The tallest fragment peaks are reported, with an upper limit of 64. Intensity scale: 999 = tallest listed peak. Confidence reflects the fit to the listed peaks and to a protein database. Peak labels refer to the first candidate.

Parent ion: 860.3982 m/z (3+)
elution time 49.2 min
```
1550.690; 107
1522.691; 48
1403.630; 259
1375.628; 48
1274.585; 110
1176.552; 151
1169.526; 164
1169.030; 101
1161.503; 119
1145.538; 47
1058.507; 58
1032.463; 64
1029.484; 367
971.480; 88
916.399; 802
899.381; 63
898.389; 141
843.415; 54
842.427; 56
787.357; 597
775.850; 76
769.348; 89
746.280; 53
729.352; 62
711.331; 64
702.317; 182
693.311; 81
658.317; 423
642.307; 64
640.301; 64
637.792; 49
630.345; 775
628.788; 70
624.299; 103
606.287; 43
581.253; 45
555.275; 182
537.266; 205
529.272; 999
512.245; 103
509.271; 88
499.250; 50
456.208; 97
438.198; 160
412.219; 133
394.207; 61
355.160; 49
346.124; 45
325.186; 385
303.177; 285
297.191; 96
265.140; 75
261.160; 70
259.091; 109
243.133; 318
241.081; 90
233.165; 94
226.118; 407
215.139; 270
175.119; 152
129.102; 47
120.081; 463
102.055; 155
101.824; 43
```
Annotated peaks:
- y1 +R, 175.119
- y2 +Q, 303.177
- y4 +PE, 529.272
- y4++, 265.140
- y5 +E, 658.317
- y6 +E, 787.357
- y7 +E, 916.399
- y8 +L, 1029.484
- y9 +F, 1176.552
- y20++, 1169.030
- b2 +LE, 243.133
- b9, 971.480
- b10 +S, 1058.507
- b11 +S, 1145.538
- b12 +E, 1274.585
- b12++, 637.792
- b13 +E, 1403.630
- b13++, 702.317
- b14 +F, 1550.690
- b14++, 775.850
- y4-NH3, 512.245
- y5-H2O, 640.301
- y6-H2O, 769.348
- y7-H2O, 898.389
- y7-NH3, 899.381
- b12-H2O++, 628.788
- b13-H2O++, 693.311
- a2, 215.139
- a13, 1375.628
- a14, 1522.691
- internal-FL-CO, 233.165
- internal-EE-H2O, 241.081
- internal-EE, 259.091
- internal-FL, 261.160
- internal-SEE, 346.124
- internal-PEQ, 355.160
- immonium E, 102.055
- immonium F, 120.081
- y20++ iso1, 1169.526
Assignment: LESTARPSESSEEFLEEEPEQR [almost certain, 99%]
PTMs: none
Mass error: +2.2 ppm
Share of listed intensity explained: 68%
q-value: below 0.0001
Protein match: Soluble lamin-associated protein of 75 kDa (FAM169A, Q9Y6X4)
Species: Homo sapiens
Order not fixed by the main ion series: L1-E2, S3-E9, P19-E20

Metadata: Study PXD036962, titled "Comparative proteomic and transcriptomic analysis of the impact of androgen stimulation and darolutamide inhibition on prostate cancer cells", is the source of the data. Taxon: Homo sapiens. Sample conditions: strain: VCaP; material: prostate cancer cell line. Protease: trypsin. Instrument: Q Exactive Plus, HCD.